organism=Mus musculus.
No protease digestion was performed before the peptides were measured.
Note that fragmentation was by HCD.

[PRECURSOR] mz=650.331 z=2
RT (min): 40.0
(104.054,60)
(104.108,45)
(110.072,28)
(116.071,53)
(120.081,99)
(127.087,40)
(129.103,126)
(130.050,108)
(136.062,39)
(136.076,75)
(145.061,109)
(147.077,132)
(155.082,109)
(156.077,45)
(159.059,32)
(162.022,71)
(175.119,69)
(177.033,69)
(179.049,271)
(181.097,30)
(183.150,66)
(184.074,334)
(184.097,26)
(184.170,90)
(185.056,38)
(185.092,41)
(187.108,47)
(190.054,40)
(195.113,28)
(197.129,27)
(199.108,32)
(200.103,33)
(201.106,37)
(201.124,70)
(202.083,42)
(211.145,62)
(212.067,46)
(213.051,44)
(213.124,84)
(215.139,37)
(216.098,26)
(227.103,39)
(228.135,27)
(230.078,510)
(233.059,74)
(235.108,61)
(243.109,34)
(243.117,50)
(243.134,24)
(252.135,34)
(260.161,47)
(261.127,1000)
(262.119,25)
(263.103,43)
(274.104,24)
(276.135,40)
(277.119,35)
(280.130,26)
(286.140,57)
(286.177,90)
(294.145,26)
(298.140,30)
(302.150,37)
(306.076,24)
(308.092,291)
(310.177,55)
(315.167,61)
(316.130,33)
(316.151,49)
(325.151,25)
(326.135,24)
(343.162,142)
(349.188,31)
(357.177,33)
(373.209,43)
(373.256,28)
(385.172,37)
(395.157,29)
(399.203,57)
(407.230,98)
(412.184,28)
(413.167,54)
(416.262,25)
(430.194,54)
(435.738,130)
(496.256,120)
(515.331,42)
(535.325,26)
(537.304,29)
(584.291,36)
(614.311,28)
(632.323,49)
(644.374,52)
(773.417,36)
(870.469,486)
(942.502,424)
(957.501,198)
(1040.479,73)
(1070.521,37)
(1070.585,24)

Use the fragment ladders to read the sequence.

From precursor m/z 650.331 and charge 2+, the neutral mass comes to 1298.647 Da.

The y-ion series, read from the C-terminus, with a start of 19.018 (water plus a proton):
y1 175.119: +156.101 = R
y3 416.262: +241.143 = a gap consistent with L/I + Q
y4 515.331: +99.069 = V
y5 644.374: +129.043 = E
y6 773.417: +129.043 = E
y7 870.469: +97.052 = P
y8 957.501: +87.032 = S
y9 1070.585: +113.084 = L/I
MH+ exceeds the last y ion by 229.07, corresponding to a gap consistent with D + N

The b series goes from the N-terminus, and its starting value is a proton (1.007):
b2 230.078: +229.071 = a gap consistent with D + N
b3 343.162: +113.084 = L/I
b4 430.194: +87.032 = S

From these steps alone: [229.071 Da]LSPEEV[241.143 Da]R. I and L are not distinguished.

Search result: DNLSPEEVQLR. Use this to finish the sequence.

229.071 Da is DN, whose residues add up to 229.070.
241.143 Da is QL, whose residues add up to 241.143.
Its calculated mass is 1298.647 Da, and the precursor gives 1298.647.

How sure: confident, 99%
Peak labels: 175.119 = y1 | 202.083 = a2 | 212.067 = b2-H2O | 213.051 = b2-NH3 | 230.078 = b2 | 315.167 = a3 | 325.151 = b3-H2O | 326.135 = b3-NH3 | 343.162 = b3 | 357.177 = int EVQ | 412.184 = b4-H2O | 413.167 = b4-NH3 | 416.262 = y3 | 430.194 = b4 | 435.738 = y7++ | 515.331 = y4 | 644.374 = y5 | 773.417 = y6 | 870.469 = y7 | 957.501 = y8 | 1070.585 = y9